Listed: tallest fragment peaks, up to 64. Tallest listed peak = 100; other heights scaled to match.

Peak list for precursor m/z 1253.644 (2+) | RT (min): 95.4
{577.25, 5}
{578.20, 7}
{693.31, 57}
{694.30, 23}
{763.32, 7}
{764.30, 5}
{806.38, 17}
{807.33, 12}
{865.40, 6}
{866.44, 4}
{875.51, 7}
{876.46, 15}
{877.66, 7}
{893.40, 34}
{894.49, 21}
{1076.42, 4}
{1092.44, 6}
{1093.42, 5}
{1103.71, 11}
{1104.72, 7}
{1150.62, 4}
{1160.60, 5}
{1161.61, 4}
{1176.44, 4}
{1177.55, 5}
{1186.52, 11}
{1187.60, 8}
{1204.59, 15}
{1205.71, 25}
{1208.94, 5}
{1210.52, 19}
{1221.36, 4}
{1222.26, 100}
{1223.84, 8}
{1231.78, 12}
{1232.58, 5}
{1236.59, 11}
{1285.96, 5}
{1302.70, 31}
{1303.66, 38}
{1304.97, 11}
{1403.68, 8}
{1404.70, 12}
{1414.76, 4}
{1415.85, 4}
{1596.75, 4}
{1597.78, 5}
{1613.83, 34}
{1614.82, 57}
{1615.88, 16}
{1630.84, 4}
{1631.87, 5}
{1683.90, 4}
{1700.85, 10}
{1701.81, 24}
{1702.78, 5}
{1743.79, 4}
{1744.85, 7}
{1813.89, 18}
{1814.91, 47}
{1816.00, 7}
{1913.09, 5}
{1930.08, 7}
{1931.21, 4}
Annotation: 577.25 -> y4, 578.20 -> b3, 693.31 -> b4, 694.30 -> b4 iso1, 763.32 -> y6, 806.38 -> b5, 865.40 -> a6, 875.51 -> b6-H2O, 876.46 -> y7 or b6-NH3, 893.40 -> b6, 894.49 -> b6 iso1, 1092.44 -> y9, 1103.71 -> b8, 1104.72 -> b8 iso1, 1186.52 -> b9-H2O, 1204.59 -> b9, 1205.71 -> y10, 1302.70 -> y11, 1403.68 -> y12, 1414.76 -> b11, 1415.85 -> b11 iso1, 1596.75 -> y14-NH3, 1613.83 -> y14, 1630.84 -> b13, 1631.87 -> b13 iso1, 1683.90 -> y15-NH3, 1700.85 -> y15, 1743.79 -> b14, 1813.89 -> y16, 1913.09 -> b16-NH3, 1930.08 -> b16, 1931.21 -> b16 iso1
Top hit: (+229.16)-QGYDLSPLTPLSELSVQC(+57.02)NR - confident
Elemental formula: C105[13C]4H177N28[15N]O36S | Share of listed intensity explained: 47% | Backbone bonds with an ion: 11 of 19 | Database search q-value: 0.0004 | Source protein: Coagulation factor XIII B chain (F13B, P05160) | Protein's organism: Homo sapiens | Observed mass: 2505.273 Da

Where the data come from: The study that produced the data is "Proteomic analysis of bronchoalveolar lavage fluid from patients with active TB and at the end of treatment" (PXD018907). Derived from Homo sapiens. Sample conditions: material: bronchoalveolar lavage fluid supernatant; mixed groups: active TB pretreatment and end of treatment in one TMT set; extract: albumin and IgG depleted, C18 StageTip fractionated peptides; fraction: fraction 6. Digested with trypsin. Spectra were acquired by CID fragmentation; the instrument was Orbitrap Fusion Lumos. Fragments were measured at unit resolution, so match them within 0.5 m/z.